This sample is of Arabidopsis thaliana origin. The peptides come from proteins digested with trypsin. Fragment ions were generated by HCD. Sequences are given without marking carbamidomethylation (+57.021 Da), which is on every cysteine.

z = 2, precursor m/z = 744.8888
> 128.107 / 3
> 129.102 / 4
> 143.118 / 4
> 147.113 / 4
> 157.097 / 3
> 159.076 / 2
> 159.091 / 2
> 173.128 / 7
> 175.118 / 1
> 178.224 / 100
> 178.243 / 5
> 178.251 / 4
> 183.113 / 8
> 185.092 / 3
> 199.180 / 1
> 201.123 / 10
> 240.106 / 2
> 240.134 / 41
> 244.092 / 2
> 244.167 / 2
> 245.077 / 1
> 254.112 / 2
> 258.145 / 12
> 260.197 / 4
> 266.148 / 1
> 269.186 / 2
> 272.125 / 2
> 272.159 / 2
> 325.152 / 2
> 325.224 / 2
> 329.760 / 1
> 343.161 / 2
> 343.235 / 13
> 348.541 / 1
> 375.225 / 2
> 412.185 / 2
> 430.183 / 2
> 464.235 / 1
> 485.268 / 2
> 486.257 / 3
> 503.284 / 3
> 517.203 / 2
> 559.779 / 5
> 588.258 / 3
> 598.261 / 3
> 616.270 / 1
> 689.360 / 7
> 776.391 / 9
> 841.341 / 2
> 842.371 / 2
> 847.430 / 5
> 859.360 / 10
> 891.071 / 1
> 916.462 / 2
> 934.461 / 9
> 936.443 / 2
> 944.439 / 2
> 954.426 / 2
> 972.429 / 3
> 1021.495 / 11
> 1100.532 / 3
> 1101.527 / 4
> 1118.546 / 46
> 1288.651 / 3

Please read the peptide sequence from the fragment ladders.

Precursor m/z 744.8888, charge 2+, neutral mass 1487.763 Da.

y ladder as read from the C-terminus, with water plus a proton (19.018) as the base:
y1 147.113: +128.095 = K
y2 260.197: +113.084 = L/I
y3 375.225: +115.028 = D
y4 503.284: +128.059 = Q
y5 689.360: +186.076 = W
y6 776.391: +87.031 = S
y7 847.430: +71.039 = A
y8 934.461: +87.031 = S
y9 1021.495: +87.034 = S
y10 1118.546: +97.051 = P
y12 1288.651: +170.105 = a gap that fits A + V, or G + L/I (order open)
Between the last y ion and the whole peptide (MH+): 200.12 = a gap that fits L/I + S, or T + V (order open)

In the b series, reading runs from the N-terminus and begins at a proton (1.007):
b2 201.123: +200.116 = a gap that fits L/I + S, or T + V (order open)
b3 258.145: +57.022 = G

From b 258.145, y 1118.546 and the neutral mass: 113.09 = L/I

These singly charged ions give only part of the sequence: <gap 200.116>GLPSSASWQDLK. Each L may be isoleucine.

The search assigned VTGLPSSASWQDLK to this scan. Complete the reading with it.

- VT: calculated 200.116, observed 200.116
Peptide mass: 1487.762 Da (calculated).

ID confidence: 0.99
Peak identities:
- y10, 1118.55
- b3-H2O, 240.13
- b3, 258.15
- y9, 1021.50
- b2, 201.12
- y8, 934.46
- y6, 776.39
- b2-H2O, 183.11
- y5, 689.36
- a2, 173.13
- y10²⁺, 559.78
- y7, 847.43
- y2, 260.20
- y1-H2O, 129.10
- y1, 147.11
- y10-NH3, 1101.53
- y4-NH3, 486.26
- y4, 503.28
- int PS, 185.09
- y10-H2O, 1100.53
- int PS-CO, 157.10
- y12, 1288.65
- int PSSA, 343.16
- y3, 375.23
- int TG, 159.08
- int PSS, 272.13
- y4-H2O, 485.27
- int PSS-H2O, 254.11
- int QD, 244.09
- int TGL, 272.16
- immonium W, 159.09
- int SWQD, 517.20
- int PSSASW, 616.27